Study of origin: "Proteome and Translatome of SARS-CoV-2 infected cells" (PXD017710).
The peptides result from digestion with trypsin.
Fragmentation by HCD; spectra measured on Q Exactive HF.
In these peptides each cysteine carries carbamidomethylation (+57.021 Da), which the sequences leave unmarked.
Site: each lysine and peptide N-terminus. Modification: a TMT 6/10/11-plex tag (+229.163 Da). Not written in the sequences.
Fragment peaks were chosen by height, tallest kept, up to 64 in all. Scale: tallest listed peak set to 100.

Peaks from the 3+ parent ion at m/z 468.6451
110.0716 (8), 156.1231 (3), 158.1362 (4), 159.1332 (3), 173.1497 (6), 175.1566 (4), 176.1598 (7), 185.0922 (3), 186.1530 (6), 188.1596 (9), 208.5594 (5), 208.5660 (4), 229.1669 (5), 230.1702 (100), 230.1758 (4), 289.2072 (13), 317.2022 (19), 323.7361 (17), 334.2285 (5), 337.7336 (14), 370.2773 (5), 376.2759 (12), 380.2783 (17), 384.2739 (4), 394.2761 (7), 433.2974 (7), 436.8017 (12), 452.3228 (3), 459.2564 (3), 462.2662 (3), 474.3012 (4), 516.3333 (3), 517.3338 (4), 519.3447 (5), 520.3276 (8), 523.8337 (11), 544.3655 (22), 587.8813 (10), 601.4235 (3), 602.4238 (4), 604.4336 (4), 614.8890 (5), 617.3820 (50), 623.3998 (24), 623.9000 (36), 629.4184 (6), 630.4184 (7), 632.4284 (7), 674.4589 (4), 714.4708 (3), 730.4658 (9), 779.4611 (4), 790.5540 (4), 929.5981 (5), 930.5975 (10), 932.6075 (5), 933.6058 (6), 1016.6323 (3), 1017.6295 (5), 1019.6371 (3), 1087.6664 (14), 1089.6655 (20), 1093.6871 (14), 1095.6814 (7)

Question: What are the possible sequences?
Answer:
* SKLPSGK, very strong

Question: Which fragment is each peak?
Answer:
376.2759	y1
433.2974	y2
520.3276	y3
617.3820	y4
730.4658	y5
544.3655	y6^2
317.2022	b1
674.4589	b2
337.7336	b2^2
394.2761	b3^2
289.2072	a1
230.1702	intact tag

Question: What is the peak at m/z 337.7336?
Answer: m/z 337.7336 is assigned as b2^2, that is, the first 2 residues (SK), charge 2+.